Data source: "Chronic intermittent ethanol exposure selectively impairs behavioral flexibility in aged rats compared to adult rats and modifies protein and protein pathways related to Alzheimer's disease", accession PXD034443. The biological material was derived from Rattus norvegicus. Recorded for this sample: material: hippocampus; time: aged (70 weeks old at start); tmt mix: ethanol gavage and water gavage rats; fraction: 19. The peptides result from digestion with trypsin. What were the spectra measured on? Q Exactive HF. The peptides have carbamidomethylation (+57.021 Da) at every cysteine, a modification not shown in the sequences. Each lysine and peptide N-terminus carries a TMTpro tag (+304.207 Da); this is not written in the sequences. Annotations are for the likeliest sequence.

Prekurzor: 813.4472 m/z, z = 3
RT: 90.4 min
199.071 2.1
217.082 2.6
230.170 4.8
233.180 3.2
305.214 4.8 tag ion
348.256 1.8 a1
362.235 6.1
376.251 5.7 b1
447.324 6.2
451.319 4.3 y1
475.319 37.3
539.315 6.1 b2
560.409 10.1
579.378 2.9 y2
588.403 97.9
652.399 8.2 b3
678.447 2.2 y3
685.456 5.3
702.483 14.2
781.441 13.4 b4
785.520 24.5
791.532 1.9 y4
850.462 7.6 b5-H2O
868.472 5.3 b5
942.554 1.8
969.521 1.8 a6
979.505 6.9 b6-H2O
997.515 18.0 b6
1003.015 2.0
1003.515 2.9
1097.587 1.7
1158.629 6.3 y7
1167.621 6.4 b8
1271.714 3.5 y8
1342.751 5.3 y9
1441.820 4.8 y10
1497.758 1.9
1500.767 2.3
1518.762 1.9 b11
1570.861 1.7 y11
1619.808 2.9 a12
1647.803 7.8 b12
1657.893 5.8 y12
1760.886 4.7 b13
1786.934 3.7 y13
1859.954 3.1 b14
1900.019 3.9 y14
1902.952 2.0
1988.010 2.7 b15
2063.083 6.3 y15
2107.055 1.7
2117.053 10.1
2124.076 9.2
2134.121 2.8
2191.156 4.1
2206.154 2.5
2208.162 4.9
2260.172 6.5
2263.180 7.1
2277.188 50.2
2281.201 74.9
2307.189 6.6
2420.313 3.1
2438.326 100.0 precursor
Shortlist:
#1 AYLESEVAISEELVQK with a sodium ion in place of a proton (+21.982 Da) (unlocalised) | 0.90
Protein match: Reticulon-4 (Rtn4, Q9JK11) | Protein's organism: Rattus norvegicus | Measured neutral mass: 2437.320 Da